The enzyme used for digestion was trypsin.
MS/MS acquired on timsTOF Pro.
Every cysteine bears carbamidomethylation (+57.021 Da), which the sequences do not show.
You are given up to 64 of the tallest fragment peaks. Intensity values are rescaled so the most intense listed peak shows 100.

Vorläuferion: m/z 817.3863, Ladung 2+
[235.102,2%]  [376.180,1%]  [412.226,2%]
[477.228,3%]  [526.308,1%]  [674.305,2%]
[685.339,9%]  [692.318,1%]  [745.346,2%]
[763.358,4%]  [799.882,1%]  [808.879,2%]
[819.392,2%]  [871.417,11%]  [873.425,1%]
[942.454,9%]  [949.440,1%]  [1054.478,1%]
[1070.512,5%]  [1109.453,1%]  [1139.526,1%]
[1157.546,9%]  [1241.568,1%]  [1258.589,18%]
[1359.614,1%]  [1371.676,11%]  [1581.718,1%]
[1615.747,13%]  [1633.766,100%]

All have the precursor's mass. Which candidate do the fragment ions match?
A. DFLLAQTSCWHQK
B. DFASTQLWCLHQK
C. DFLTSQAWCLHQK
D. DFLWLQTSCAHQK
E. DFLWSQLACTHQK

Option C.

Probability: 99%
Identified fragments: 235.102: a(2), 376.180: b(3), 412.226: y(3), 477.228: b(4), 674.305: b(6)-H2O, 685.339: y(5), 692.318: b(6), 745.346: b(7)-H2O, 763.358: b(7), 808.879: prec-NH3(2+), 871.417: y(6), 942.454: y(7), 949.440: b(8), 1070.512: y(8), 1109.453: b(9), 1139.526: y(9)-H2O, 1157.546: y(9), 1241.568: y(10)-NH3, 1258.589: y(10), 1359.614: b(11), 1371.676: y(11), 1633.766: prec